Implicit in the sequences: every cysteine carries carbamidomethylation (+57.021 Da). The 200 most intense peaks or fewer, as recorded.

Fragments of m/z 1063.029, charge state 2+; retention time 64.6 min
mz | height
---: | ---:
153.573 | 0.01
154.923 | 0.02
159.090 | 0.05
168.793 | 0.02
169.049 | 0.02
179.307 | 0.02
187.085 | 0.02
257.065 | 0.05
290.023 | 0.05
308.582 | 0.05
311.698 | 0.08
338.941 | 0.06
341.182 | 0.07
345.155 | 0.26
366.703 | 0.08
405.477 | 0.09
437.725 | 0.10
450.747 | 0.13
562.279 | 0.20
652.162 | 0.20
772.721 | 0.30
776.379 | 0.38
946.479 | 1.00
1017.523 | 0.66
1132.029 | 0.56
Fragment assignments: 562.279 y6; 776.379 y8 +VD; 946.479 y10 +GI; 1017.523 y11 +A; 345.155 b3 +TGW; 159.090 W immonium
Possible identities:
#1 TGWIDTGYTLAGIVDAADGTK (90%)
Mods: none | Monoisotopic mass: 2124.0375 Da | Bond coverage: 5 of 20 | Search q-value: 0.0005 | From protein: D-alanyl-D-alanine carboxypeptidase (pbpE, A0AAI8ZH23) | Position in protein: 436-456 | Species: Clavibacter nebraskensis | Precursor neutral mass: 2124.043 Da

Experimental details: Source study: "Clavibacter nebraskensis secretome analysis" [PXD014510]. Origin (species): Clavibacter nebraskensis NCPPB 2581. Cells removed by centrifugation and filtration; filtrate concentrated (10 kDa), TCA-acetone precipitation, reduction, alkylation, dialysis, trypsin digestion, C18 desalting; nanoLC (C18, 120 min gradient) Q Exactive. The protease here was trypsin. The spectra were recorded on Q Exactive.